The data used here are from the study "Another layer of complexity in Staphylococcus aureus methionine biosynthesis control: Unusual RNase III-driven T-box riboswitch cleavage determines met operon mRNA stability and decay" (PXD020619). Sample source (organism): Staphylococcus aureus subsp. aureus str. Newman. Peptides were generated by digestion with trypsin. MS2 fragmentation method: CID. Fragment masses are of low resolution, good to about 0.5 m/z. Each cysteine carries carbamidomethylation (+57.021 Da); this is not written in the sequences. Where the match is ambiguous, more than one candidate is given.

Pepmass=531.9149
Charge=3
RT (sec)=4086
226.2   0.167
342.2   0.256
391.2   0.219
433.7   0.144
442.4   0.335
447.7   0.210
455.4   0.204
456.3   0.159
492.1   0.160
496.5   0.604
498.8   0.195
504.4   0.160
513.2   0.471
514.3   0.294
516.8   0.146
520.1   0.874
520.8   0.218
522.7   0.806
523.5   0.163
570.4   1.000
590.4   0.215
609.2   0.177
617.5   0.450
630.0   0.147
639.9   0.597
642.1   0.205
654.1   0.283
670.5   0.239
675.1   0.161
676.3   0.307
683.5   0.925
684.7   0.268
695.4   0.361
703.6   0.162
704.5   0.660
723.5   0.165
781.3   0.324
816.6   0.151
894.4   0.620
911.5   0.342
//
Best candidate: WETHEDILDNDAK[Label:13C(6)15N(2)]
Confidence: 99%
Other candidates: none in contention
Calculated monoisotopic mass: 1592.7198 Da; Precursor mass error: +1.9 ppm; Share of listed intensity explained: 36%; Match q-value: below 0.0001; Source protein: Hit-family protein involved in cell-cycle regulation (NWMN_1729, A0A0H3K8Y9); Protein positions: 117-129; Precursor neutral mass: 1592.723 Da; Residues the ladder does not order: T3-H4, E5-I7, N10-D11, A12-K13
Labelled peaks: y5 at 570.4, y6 at 683.5, y12++ at 704.5, y11++ at 639.9, b8++ at 513.2, b7 or y8 at 911.5, y6++ or b5++ at 342.2, y9++ at 520.8, y4 at 455.4, y2 at 226.2